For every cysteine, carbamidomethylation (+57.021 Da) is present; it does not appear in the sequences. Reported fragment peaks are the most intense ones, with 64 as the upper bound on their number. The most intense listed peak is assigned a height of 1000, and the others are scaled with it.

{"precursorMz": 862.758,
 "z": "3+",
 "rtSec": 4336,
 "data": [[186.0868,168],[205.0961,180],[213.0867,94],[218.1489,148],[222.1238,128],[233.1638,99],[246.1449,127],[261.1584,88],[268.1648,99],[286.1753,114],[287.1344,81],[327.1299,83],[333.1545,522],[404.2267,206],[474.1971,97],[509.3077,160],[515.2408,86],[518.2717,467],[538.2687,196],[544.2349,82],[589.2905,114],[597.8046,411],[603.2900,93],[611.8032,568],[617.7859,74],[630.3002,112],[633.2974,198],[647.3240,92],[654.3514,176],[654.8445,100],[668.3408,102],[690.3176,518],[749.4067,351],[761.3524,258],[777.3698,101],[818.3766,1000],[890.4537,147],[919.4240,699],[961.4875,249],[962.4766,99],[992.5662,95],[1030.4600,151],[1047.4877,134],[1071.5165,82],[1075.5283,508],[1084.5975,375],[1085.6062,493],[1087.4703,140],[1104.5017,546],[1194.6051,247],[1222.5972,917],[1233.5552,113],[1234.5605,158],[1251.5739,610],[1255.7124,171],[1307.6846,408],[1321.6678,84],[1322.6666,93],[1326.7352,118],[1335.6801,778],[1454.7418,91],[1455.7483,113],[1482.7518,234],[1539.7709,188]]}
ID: FGQLFRPDNFIFGQTGAGN(deam)NWAK
Estimated confidence: fairly high, 95%
Mods: deamidation on N19
Intensity explained: 75%
Protein: Tubulin beta-6 chain (TUBB6, Q9BUF5)
Protein's organism: Homo sapiens
Precursor neutral mass: 2585.252 Da
Stretches of unproven order: F1-G2, L4-R6, P7-D8, A22-K23
Annotation: y2 +AK = 218.1489; y3 +W = 404.2267; y4 +N = 518.2717; y5 +N(deam) = 633.2974; y6 +G = 690.3176; y7 +A = 761.3524; y8 +G = 818.3766; y9 +T = 919.4240; y10 +Q = 1047.4877; y11 +G = 1104.5017; y12 +F = 1251.5739; b2 +FG = 205.0961; b3 +Q = 333.1545; b6 +LFR = 749.4067; b8 +PD = 961.4875; b9 +N = 1075.5283; b9 2+ = 538.2687; b10 +F = 1222.5972; b10 2+ = 611.8032; b11 +I = 1335.6801; b11 2+ = 668.3408; b12 +F = 1482.7518; b13 +G = 1539.7709; y10-NH3 = 1030.4600; y10-H2O 2+ = 515.2408; y11-NH3 = 1087.4703; y12-H2O = 1233.5552; b10-NH3 2+ = 603.2900; a10 = 1194.6051; a11 = 1307.6846; internal-GQ = 186.0868; internal-PD = 213.0867; internal-LF-CO = 233.1638; internal-LF = 261.1584; internal-GQT = 287.1344; internal-PDN = 327.1299; internal-PDNF = 474.1971; y12-H2O M+1 = 1234.5605

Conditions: The sample under study is from Homo sapiens. Sample details: strain: HCA2-hTert; material: primary fibroblasts; genotype: ATG7 knockout; treatment: heavy SILAC labeling (13C6 Arg, 13C6 Lys); time: 4 days of labeling; medium: SILAC MEM with 15% dialyzed FBS; setting: confluent quiescent culture. The fragmentation method was HCD.